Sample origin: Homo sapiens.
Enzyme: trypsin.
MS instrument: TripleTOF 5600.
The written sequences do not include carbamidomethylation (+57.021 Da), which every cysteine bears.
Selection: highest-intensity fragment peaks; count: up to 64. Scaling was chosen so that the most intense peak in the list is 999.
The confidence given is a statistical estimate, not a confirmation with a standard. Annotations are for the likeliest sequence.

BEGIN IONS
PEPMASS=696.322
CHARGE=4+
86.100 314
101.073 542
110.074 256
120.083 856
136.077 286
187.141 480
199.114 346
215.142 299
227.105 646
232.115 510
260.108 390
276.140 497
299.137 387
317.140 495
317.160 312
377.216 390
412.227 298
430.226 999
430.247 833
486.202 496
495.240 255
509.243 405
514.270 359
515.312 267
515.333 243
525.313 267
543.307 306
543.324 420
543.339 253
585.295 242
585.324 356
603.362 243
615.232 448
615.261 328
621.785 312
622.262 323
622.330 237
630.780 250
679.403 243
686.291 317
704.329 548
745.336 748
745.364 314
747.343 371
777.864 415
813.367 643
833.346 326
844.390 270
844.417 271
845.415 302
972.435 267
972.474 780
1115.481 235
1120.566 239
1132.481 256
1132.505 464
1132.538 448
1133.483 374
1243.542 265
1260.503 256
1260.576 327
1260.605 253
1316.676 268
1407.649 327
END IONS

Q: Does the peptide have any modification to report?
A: Modifications to report: none.

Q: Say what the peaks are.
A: 377.216 = y3 +TTR, 514.270 = y4 +H, 745.336 = y6 +CA, 844.417 = y7 +V, 972.474 = y8 +Q, 1132.505 = y9 +C, 1260.576 = y10 +Q, 630.780 = y10^2+, 1407.649 = y11 +F, 704.329 = y11^2+, 777.864 = y12^2+ +F, 813.367 = y13^2+ +A, 317.140 = b3 +TSQ, 430.226 = b4 +L, 543.307 = b5 +I, 1115.481 = y9-17, 1243.542 = y10-17, 621.785 = y10-18^2+, 622.262 = y10-17^2+, 299.137 = b3-18, 412.227 = b4-18, 525.313 = b5-18, 227.105 = int PE, 232.115 = int MQ-28, 260.108 = int MQ, 486.202 = int PEMQ, 110.074 = imm H, 120.083 = imm F

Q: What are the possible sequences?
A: TSQLIPEMQEAFFQCQVCAHTTR 99%

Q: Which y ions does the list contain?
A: y3, y4, y6, y7, y8, y9, y10, y11, y12 and y13.

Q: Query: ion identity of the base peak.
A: The signal at m/z 430.226 is annotated b4: the first 4 residues (TSQL), charge 1+.

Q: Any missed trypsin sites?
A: The peptide contains none.

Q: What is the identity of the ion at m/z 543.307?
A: m/z 543.307, ion b5, the first 5 residues (TSQLI), charge 1+.